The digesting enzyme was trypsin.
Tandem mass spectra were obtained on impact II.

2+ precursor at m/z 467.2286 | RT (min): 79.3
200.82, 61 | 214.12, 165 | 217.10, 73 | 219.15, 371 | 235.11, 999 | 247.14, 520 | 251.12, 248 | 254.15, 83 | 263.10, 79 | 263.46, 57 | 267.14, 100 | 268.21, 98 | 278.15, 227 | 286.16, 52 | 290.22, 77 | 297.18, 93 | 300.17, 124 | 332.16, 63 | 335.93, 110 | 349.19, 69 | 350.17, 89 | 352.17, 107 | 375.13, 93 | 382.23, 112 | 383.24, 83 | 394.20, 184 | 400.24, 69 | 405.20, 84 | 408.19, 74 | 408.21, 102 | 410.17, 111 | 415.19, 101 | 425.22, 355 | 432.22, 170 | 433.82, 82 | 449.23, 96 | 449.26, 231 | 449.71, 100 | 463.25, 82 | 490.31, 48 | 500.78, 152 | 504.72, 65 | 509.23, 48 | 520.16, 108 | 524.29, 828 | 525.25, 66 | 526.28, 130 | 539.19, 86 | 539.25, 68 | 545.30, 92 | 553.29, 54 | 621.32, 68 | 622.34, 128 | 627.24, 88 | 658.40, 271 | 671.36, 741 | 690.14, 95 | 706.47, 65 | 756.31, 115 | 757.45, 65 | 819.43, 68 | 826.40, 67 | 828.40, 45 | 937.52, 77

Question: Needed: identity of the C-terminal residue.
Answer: K, that is, lysine.

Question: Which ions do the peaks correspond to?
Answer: y2+ 278.15, y3+ 425.22, y4+ 524.29, y5+ 671.36, b2+ 263.10, b3+ 410.17, b4+ 509.23, y3-NH3+ 408.19, a2+ 235.11, internal FVFM 525.25

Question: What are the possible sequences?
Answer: DFFVFMK
Probability: 0.95

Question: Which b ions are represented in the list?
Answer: b2, b3 and b4.

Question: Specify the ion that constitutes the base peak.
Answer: The peak at m/z 235.11 is assigned to a2+, which represents the first 2 residues (DF), charge 1+, minus CO.

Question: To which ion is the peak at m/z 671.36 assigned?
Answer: That's y5+ at m/z 671.36, in other words the last 5 residues (FVFMK), charge 1+.

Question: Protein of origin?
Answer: Solute carrier organic anion transporter family member 1A4 (Slco1a4, O35913), residues 303 to 309.